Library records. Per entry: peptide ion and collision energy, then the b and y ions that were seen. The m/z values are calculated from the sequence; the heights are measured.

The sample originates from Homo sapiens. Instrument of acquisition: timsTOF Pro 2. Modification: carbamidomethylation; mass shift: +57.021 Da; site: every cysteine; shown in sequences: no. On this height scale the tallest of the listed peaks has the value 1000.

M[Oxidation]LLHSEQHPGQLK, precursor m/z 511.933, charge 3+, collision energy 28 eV
261.127[331] "b2"
340.198[457] "y6^2+"
374.211[406] "b3"
445.277[307] "y4"
511.270[215] "b4"
512.265[577] "y9^2+"
542.330[549] "y5"
573.772[495] "b10^2+"
580.794[1000] "y10^2+"
598.302[420] "b5"
637.336[355] "y11^2+"
637.801[427] "b11^2+"
679.389[177] "y6"
693.878[631] "y12^2+"
694.343[311] "b12^2+"
727.344[191] "b6"
807.447[246] "y7"
855.403[263] "b7"
936.490[290] "y8"
1023.522[252] "y9"

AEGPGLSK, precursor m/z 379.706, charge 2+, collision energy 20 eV
355.161[133] "b4"
404.250[169] "y4"
501.303[118] "y5"
558.325[1000] "y6"
612.299[73] "b7"
687.367[234] "y7"

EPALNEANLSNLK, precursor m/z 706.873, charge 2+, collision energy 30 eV
298.140[473] "b3"
374.240[516] "y3"
411.224[731] "b4"
461.272[468] "y4"
525.267[688] "b5"
574.356[548] "y5"
654.309[457] "b6"
688.399[1000] "y6"
759.436[521] "y7"
839.389[441] "b8"
888.479[484] "y8"
1002.521[677] "y9"
1115.605[188] "y10"
1186.643[425] "y11"
1266.632[258] "b12"

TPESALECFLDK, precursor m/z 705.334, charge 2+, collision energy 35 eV
486.219[97] "b5"
599.304[427] "b6"
682.323[503] "y5"
728.346[552] "b7"
811.365[1000] "y6"
924.450[648] "y7"
1035.445[359] "b9"
1082.519[400] "y9"